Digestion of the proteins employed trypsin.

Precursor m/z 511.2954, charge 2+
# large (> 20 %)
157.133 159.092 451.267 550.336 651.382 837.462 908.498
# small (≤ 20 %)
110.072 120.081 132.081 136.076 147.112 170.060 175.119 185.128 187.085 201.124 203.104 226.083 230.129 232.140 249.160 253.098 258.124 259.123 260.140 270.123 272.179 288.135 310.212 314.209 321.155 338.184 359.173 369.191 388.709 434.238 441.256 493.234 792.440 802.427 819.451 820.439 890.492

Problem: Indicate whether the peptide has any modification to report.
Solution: None.

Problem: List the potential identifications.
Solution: IAWTVLYR (prob. 99%)

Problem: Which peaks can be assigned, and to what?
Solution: 136.076 -> imm. Y, 157.133 -> a2, 159.092 -> imm. W, 175.119 -> y1, 185.128 -> b2, 201.124 -> internal-TV, 230.129 -> internal-AW-CO, 258.124 -> internal-AW, 260.140 -> internal-WT-CO, 270.123 -> internal-WT-H2O, 288.135 -> internal-WT, 314.209 -> internal-TVL, 321.155 -> y2-NH3, 338.184 -> y2, 359.173 -> internal-AWT, 434.238 -> y3-NH3, 451.267 -> y3, 550.336 -> y4, 651.382 -> y5, 819.451 -> y6-H2O, 820.439 -> y6-NH3, 837.462 -> y6, 890.492 -> y7-H2O, 908.498 -> y7

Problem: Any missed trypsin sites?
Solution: No missed sites.

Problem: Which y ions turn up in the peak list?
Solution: y1, y2, y3, y4, y5, y6 and y7.

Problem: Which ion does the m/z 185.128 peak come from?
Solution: Assignment for m/z 185.128: b2, i.e. the first 2 residues (IA), charge 1+.

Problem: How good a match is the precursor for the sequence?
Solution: Compared with the calculated m/z (511.2951), the error amounts to +0.6 ppm.